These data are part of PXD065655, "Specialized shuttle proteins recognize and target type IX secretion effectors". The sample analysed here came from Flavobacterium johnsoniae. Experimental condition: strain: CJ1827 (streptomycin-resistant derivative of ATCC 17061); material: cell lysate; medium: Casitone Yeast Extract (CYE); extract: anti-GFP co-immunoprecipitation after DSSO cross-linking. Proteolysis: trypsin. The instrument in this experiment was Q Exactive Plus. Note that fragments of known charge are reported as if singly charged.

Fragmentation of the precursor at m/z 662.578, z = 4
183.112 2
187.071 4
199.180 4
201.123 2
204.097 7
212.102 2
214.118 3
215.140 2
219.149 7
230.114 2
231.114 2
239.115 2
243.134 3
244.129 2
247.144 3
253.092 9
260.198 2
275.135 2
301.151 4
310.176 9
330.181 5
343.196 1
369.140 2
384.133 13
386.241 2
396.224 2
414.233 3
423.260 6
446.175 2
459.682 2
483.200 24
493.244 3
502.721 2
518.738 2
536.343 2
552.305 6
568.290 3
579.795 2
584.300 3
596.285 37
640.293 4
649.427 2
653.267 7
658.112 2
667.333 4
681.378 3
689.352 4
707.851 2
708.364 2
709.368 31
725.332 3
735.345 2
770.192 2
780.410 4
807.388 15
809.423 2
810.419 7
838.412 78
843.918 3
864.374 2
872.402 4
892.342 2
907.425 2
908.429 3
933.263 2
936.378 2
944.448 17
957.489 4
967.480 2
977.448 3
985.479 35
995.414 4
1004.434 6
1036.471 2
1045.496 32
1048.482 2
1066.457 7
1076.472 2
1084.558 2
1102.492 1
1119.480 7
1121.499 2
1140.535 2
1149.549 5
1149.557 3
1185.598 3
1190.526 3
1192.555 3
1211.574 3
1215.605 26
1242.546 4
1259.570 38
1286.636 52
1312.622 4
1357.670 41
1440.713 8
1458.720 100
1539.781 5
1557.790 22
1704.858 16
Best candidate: DHMVLLEFVTAAGITHGM[Carbamidomethyl]DELYK
P(correct): 0.40
Other candidates: DHMVLLEFVTAAGITH[Carbamidomethyl]GMDELYK (prob. 0.25)
The peaks do not settle the modification site.
Measured neutral mass: 2646.283 Da
Interpreted peaks under the best match:
- y2, 310.176
- y3, 423.260
- y4, 552.305
- y5, 667.333
- b2, 253.092
- b3, 384.133
- b4, 483.200
- b5, 596.285
- b6, 709.368
- b7, 838.412
- b8, 985.479
- b8++, 493.244
- b9, 1084.558
- b10, 1185.598
- b8-H2O, 967.480
- b10-H2O++, 584.300
- a5, 568.290
- a6, 681.378
- a7, 810.419
- a8, 957.489
- TAA internal, 244.129
- TAAG internal, 301.151
- VTAA internal, 343.196